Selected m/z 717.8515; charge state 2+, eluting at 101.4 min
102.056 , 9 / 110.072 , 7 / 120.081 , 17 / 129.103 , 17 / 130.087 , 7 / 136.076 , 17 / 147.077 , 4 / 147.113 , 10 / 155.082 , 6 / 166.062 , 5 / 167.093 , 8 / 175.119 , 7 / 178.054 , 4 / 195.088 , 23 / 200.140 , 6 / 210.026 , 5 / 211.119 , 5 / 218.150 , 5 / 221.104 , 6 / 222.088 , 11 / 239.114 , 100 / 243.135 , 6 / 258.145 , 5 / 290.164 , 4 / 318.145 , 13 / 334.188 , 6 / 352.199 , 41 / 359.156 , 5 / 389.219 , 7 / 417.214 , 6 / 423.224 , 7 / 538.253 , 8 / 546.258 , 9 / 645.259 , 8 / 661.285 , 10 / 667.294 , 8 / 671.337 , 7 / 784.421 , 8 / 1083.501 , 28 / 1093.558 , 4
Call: none found
Precursor neutral mass: 1433.688 Da

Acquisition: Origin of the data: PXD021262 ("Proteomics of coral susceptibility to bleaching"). Experimental condition: organism: Montipora capitata; material: coral tissue and skeletal matrix. Digestion protease: trypsin. Mass spectrometer Q Exactive, fragmentation HCD.